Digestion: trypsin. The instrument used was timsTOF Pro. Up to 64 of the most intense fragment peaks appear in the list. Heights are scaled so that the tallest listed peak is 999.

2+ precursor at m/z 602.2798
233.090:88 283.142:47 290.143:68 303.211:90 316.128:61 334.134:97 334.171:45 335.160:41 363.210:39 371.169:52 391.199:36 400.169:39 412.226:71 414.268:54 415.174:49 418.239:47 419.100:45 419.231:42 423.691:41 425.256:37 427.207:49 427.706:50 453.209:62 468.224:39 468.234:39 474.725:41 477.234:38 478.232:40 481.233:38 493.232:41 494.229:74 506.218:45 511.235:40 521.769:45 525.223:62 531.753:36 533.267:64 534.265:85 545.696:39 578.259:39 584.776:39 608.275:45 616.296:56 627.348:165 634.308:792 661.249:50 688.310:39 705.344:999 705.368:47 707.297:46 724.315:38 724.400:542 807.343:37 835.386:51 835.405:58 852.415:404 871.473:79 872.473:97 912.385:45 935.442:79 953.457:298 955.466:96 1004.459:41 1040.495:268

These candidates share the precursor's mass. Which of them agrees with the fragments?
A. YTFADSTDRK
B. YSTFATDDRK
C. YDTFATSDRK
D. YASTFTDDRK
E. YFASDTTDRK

Option: B; peptide: YSTFATDDRK. The matched b and y ions number 3 for A, 9 for B, 3 for C, 6 for D and 3 for E.

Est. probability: 0.99
Labelled peaks:
mz,ion
233.090,b2-H2O
303.211,y2
334.134,b3-H2O
418.239,y3
468.234,y8-H2O²⁺
477.234,y8²⁺
533.267,y4
616.296,y5-H2O
634.308,y5
688.310,y6-NH3
705.344,y6
835.386,y7-NH3
852.415,y7
935.442,y8-H2O
953.457,y8
1040.495,y9